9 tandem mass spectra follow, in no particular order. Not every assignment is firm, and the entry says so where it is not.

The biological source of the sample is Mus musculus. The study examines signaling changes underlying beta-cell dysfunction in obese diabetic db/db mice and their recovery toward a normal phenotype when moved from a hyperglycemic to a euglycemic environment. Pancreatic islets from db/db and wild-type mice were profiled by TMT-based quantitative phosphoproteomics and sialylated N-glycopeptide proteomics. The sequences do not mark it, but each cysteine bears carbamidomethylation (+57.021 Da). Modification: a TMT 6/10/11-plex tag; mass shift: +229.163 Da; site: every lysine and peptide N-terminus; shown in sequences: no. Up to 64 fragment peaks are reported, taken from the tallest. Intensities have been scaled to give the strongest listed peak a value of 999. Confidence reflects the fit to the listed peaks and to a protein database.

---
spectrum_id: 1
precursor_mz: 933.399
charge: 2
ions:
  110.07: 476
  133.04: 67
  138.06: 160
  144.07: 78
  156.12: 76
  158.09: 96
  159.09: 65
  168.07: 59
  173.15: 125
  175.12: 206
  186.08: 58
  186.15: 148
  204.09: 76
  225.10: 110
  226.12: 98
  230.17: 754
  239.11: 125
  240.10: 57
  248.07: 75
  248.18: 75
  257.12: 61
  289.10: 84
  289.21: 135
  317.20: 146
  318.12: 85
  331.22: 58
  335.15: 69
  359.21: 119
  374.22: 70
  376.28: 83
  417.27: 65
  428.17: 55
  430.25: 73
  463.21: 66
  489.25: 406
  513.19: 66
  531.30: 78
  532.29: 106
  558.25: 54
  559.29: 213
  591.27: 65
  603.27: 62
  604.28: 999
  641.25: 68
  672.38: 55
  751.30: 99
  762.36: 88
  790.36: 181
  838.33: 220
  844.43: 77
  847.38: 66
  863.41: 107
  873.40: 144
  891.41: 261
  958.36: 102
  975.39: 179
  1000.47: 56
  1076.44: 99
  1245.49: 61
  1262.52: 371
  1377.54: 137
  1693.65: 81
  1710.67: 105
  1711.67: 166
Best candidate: SGDN(deam)WTHSCQQCR
Match confidence: very high
Fragment annotation: 604.28 -> b4, 230.17 -> tag ion, 110.07 -> imm H, 489.25 -> b3, 1262.52 -> y9, 891.41 -> b6, 838.33 -> y6, 175.12 -> y1, 790.36 -> b5, 975.39 -> y7, 317.20 -> b1, 873.40 -> b6-H2O, 1377.54 -> y10, 289.21 -> a1, 239.11 -> internal TH, 225.10 -> internal HS, 863.41 -> a6, 958.36 -> y7-NH3, 1076.44 -> y8, 751.30 -> y5, 158.09 -> y1-NH3, 762.36 -> a5, 318.12 -> y2-NH3, 289.10 -> internal CQ, 248.07 -> internal SC, 374.22 -> b2, 335.15 -> y2, 133.04 -> imm C(cam), 463.21 -> y3, 513.19 -> internal HSCQ, 159.09 -> imm W, 591.27 -> y4, 257.12 -> internal QQ, 1245.49 -> y9-NH3, 558.25 -> b8 2+

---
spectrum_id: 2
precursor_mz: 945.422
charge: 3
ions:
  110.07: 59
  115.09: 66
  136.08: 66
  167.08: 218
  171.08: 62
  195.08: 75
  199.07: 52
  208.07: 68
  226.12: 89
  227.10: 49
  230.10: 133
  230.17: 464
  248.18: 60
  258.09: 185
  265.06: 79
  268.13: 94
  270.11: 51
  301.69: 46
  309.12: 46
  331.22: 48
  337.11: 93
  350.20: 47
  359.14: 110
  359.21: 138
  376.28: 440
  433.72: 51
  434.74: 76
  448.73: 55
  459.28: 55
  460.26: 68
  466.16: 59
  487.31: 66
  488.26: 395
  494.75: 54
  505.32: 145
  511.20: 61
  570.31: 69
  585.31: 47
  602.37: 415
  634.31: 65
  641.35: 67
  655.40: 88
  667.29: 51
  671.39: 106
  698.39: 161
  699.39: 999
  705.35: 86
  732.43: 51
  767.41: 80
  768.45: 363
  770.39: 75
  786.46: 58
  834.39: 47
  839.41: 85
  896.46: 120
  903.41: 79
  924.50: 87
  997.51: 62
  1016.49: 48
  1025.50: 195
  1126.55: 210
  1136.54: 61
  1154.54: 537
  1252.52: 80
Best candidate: EEPLS(ph)EEEPCTSTAVPS(ph)PEK
Match confidence: high
Fragment annotation: 1154.54 -> b8-H3PO4, 230.17 -> tag ion, 376.28 -> y1, 602.37 -> y3, 488.26 -> b2, 768.45 -> y5-H3PO4, 1025.50 -> b7-H3PO4, 258.09 -> internal PC, 698.39 -> b4, 505.32 -> y2, 359.21 -> b1, 230.10 -> internal PC-CO, 896.46 -> b6-H3PO4, 359.14 -> internal PCT, 671.39 -> y4-H3PO4, 767.41 -> b5-H3PO4, 1252.52 -> b8, 265.06 -> internal PS(ph), 460.26 -> a2, 487.31 -> y2-H2O, 433.72 -> y5 2+, 227.10 -> internal EP, 331.22 -> a1, 585.31 -> b3, 301.69 -> y3 2+

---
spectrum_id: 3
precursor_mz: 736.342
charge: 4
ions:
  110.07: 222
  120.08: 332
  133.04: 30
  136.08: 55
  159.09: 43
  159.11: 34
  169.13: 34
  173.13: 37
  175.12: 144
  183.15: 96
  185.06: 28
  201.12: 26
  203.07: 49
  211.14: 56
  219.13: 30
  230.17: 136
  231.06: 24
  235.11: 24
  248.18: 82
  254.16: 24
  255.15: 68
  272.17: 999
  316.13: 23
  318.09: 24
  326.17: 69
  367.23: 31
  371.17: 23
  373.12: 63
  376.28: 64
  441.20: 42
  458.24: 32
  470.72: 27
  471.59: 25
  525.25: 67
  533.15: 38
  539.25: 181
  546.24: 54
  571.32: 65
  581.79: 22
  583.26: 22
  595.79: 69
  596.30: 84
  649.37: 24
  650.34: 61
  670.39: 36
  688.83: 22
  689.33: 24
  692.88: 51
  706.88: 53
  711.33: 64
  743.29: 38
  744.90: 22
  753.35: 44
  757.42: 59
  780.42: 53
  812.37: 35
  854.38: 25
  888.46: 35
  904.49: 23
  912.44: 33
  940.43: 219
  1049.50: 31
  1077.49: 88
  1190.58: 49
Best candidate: HNN(deam)DTQHIWESDSN(deam)EFSVIADPR
Match confidence: low
Runners-up: HN(deam)NDTQHIWESDSN(deam)EFSVIADPR (low)
Localization is not certain.
Fragment annotation for the leading candidate: 272.17 -> y2, 120.08 -> imm F, 110.07 -> imm H, 940.43 -> b6, 539.25 -> b7 2+, 175.12 -> y1, 230.17 -> tag ion, 1077.49 -> b7, 596.30 -> b3, 595.79 -> b8 2+, 255.15 -> y2-NH3, 571.32 -> y5, 711.33 -> b4, 757.42 -> y7, 1190.58 -> b8, 203.07 -> internal SD, 753.35 -> b10 2+, 159.09 -> imm W, 670.39 -> y6, 812.37 -> b5, 912.44 -> a6, 458.24 -> y4, 1049.50 -> a7, 367.23 -> b1, 185.06 -> internal SD-H2O, 470.72 -> b6 2+, 854.38 -> b12 2+, 318.09 -> internal DSN(deam), 689.33 -> b9 2+ iso1, 254.16 -> y2-H2O, 235.11 -> internal FS, 231.06 -> internal N(deam)D, 316.13 -> internal WE, 904.49 -> y8, 688.83 -> b9 2+

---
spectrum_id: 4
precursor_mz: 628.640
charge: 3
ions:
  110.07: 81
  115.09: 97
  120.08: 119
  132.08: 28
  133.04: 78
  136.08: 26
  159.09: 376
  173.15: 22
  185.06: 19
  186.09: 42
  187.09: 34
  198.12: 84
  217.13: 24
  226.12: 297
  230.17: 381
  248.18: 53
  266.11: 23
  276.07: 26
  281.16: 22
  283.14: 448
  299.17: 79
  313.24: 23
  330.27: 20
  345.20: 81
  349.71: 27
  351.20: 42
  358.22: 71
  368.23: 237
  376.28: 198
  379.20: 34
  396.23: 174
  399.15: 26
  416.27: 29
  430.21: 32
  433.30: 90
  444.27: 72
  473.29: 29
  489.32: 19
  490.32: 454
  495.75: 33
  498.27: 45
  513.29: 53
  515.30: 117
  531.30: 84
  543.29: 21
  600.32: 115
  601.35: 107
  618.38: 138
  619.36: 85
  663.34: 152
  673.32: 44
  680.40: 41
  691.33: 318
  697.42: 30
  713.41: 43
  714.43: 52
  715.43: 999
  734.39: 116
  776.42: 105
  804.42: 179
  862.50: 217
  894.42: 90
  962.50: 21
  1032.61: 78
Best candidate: N(deam)VSCLWCN(deam)ENK
Match confidence: very high
Fragment annotation: 490.32 -> y2, 230.17 -> tag ion, 159.09 -> imm W, 691.33 -> b4, 376.28 -> y1, 804.42 -> b5, 663.34 -> a4, 734.39 -> y4, 601.35 -> y3-H2O, 776.42 -> a5, 894.42 -> y5, 619.36 -> y3, 531.30 -> b3, 345.20 -> b1, 133.04 -> imm C(cam), 444.27 -> b2, 513.29 -> b3-H2O, 673.32 -> b4-H2O, 416.27 -> a2, 473.29 -> y2-NH3

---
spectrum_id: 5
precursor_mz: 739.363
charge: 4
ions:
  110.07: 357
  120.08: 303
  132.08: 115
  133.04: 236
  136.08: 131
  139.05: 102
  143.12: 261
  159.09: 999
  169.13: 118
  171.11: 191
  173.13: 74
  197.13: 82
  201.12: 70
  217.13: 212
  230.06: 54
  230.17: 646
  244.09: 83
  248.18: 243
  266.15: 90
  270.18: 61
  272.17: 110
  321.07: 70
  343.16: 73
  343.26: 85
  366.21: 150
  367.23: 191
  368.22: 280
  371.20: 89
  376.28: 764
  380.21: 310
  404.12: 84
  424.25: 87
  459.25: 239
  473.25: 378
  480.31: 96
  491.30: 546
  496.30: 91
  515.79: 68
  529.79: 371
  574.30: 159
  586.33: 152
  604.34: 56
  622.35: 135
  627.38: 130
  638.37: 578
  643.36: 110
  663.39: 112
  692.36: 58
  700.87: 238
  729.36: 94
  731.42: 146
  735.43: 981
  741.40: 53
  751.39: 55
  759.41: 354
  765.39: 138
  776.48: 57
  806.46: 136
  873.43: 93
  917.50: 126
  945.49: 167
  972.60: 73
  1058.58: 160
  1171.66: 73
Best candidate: HGPTHWLLNN(deam)ETDCGWAPFDK
Match confidence: high
Runners-up: HGPTHWLLN(deam)NETDCGWAPFDK (very low)
Localization is not certain.
Fragment annotation for the leading candidate: 159.09 -> imm W, 735.43 -> y4, 376.28 -> y1, 230.17 -> tag ion, 638.37 -> y3, 491.30 -> y2, 473.25 -> b6 2+, 529.79 -> b7 2+, 110.07 -> imm H, 759.41 -> b5, 380.21 -> b5 2+, 120.08 -> imm F, 368.22 -> y4 2+, 700.87 -> b10 2+, 133.04 -> imm C(cam), 367.23 -> b1, 945.49 -> b6, 1058.58 -> b7, 586.33 -> b8 2+, 731.42 -> a5, 765.39 -> b11 2+, 806.46 -> y5, 622.35 -> b4, 917.50 -> a6, 643.36 -> b9 2+, 873.43 -> b13 2+, 371.20 -> b5-H2O 2+, 424.25 -> b2, 343.16 -> internal LNN(deam), 1171.66 -> b8, 692.36 -> b10-NH3 2+, 604.34 -> b4-H2O, 741.40 -> b5-H2O

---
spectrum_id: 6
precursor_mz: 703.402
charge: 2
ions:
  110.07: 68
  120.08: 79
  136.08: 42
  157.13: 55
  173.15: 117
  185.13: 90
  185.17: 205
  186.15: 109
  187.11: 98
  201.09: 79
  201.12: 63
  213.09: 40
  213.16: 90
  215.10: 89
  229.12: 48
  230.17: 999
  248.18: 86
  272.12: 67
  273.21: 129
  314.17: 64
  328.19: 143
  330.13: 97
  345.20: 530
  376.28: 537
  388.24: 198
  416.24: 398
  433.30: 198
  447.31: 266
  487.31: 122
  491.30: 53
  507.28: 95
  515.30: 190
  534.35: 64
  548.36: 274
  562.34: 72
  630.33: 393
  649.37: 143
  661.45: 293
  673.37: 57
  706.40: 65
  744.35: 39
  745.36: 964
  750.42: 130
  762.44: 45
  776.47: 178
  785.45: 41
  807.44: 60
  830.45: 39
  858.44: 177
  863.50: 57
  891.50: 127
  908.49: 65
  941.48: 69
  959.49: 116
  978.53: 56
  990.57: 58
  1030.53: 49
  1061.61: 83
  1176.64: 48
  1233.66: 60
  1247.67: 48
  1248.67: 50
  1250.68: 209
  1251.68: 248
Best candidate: DAVN(deam)N(deam)ITAK
Match confidence: very high
Fragment annotation: 230.17 -> tag ion, 745.36 -> b5, 376.28 -> y1, 345.20 -> b1, 416.24 -> b2, 630.33 -> b4, 661.45 -> y4, 548.36 -> y3, 447.31 -> y2, 388.24 -> a2, 515.30 -> b3, 776.47 -> y5, 858.44 -> b6, 891.50 -> y6, 487.31 -> a3, 959.49 -> b7, 187.11 -> internal VN(deam)-CO, 330.13 -> internal VN(deam)N(deam), 215.10 -> internal VN(deam), 1061.61 -> y8, 941.48 -> b7-H2O, 201.12 -> internal N(deam)I-CO, 990.57 -> y7, 1030.53 -> b8, 229.12 -> internal N(deam)I, 830.45 -> a6

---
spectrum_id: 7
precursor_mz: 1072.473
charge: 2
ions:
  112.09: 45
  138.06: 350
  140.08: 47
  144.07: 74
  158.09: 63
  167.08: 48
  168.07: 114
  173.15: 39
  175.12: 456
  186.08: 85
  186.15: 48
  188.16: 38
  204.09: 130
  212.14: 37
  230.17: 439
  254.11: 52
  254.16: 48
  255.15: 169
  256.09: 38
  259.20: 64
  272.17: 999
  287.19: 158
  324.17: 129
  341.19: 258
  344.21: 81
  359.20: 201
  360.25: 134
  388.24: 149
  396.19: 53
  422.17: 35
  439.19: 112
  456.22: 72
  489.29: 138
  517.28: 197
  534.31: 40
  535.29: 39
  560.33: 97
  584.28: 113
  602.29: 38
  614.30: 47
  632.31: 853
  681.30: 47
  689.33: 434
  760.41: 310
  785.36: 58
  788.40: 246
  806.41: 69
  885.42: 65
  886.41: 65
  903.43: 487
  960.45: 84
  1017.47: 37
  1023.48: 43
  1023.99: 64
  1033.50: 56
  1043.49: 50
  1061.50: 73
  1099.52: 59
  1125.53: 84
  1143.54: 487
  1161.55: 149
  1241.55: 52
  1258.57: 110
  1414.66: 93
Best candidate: GTEN(deam)GVN(deam)GTVTSNGADS(ph)PR
Match confidence: high
Runners-up: GTEN(deam)GVN(deam)GTVTS(ph)NGADSPR (very low)
Localization is not certain.
Fragment annotation for the leading candidate: 272.17 -> y2, 632.31 -> b4, 903.43 -> b7, 1143.54 -> b10-NH3, 175.12 -> y1, 230.17 -> tag ion, 689.33 -> b5, 760.41 -> a6, 341.19 -> y3-H3PO4, 788.40 -> b6, 517.28 -> b3, 255.15 -> y2-NH3, 287.19 -> b1, 388.24 -> b2, 489.29 -> a3, 360.25 -> a2, 584.28 -> y6-H3PO4, 1258.57 -> y13-H3PO4, 1414.66 -> y15-H3PO4, 960.45 -> b8, 1061.50 -> b9, 456.22 -> y4-H3PO4, 886.41 -> b7-NH3, 885.42 -> b7-H2O, 1023.99 -> precursor-H3PO4 2+ iso1, 259.20 -> a1, 158.09 -> y1-NH3, 785.36 -> y8-H3PO4, 1033.50 -> a9, 1043.49 -> b9-H2O, 254.16 -> y2-H2O, 614.30 -> b4-H2O, 112.09 -> imm R-NH3, 1023.48 -> precursor-H3PO4 2+

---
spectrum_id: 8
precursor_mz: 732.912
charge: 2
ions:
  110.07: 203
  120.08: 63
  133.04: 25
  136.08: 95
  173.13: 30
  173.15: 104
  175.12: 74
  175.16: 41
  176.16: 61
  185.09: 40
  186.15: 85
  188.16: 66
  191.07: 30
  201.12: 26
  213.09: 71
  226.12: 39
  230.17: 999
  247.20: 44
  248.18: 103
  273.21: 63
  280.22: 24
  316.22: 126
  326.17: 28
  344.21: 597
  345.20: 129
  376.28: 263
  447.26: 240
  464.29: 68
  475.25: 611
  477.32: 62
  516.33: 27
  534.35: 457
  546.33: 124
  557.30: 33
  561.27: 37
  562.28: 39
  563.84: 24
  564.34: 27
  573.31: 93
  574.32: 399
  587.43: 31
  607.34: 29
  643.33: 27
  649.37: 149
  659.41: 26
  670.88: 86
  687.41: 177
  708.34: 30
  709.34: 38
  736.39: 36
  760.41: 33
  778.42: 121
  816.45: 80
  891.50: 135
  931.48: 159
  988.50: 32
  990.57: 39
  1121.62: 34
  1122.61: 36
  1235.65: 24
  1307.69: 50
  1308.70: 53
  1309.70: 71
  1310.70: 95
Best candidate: NMVLQ(deam)N(deam)GTK
Match confidence: very high
Fragment annotation: 230.17 -> tag ion, 475.25 -> b2, 344.21 -> b1, 534.35 -> y3, 574.32 -> b3, 376.28 -> y1, 447.26 -> a2, 687.41 -> b4, 931.48 -> b6, 649.37 -> y4, 891.50 -> y6, 316.22 -> a1, 546.33 -> a3, 778.42 -> y5, 816.45 -> b5, 477.32 -> y2, 990.57 -> y7, 1122.61 -> y8 iso1, 1121.62 -> y8, 557.30 -> b3-NH3, 760.41 -> y5-H2O, 988.50 -> b7, 516.33 -> y3-H2O, 659.41 -> a4

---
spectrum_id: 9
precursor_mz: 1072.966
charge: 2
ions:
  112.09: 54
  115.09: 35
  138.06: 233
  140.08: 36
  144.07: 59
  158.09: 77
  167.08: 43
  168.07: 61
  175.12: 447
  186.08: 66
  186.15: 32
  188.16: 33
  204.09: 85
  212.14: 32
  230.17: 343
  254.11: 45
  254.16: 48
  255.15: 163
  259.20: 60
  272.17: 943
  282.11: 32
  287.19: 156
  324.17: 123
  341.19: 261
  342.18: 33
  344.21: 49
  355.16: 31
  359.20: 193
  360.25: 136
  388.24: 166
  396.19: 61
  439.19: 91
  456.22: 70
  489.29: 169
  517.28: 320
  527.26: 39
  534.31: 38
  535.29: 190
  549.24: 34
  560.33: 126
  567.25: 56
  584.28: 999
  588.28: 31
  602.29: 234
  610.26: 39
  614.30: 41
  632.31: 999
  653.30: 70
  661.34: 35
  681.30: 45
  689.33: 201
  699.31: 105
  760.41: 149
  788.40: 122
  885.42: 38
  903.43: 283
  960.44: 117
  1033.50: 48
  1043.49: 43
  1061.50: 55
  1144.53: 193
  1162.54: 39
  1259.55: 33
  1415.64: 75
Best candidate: not identified